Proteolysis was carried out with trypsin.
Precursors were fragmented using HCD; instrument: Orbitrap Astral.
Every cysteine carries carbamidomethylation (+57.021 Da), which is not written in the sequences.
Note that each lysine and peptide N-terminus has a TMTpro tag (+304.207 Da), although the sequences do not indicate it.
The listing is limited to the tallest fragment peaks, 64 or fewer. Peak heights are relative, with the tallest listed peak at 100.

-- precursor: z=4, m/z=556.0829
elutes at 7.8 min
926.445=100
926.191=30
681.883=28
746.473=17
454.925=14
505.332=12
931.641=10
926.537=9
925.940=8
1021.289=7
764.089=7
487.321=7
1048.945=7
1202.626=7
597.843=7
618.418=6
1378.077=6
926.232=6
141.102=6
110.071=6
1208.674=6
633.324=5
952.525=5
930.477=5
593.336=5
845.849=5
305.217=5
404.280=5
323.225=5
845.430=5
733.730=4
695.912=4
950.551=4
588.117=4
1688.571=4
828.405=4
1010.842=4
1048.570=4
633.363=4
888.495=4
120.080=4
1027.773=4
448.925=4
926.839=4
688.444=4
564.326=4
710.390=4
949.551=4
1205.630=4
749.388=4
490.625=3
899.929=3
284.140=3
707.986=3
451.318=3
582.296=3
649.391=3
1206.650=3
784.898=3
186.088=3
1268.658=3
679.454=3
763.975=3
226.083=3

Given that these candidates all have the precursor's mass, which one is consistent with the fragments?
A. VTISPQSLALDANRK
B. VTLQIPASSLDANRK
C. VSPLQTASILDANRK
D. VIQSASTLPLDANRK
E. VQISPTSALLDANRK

VTLQIPASSLDANRK, listed as B. b and y ions matched: 4 for A, 9 for B, 2 for C, 2 for D and 2 for E.

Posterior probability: 0.99
Identified fragments:
404.28  b1
451.32  y1
454.93  y10(3+)
487.32  b2-H2O
505.33  b2
597.84  y8(2+)
618.42  b3
633.36  y9(2+)
681.88  y10(2+)
746.47  b4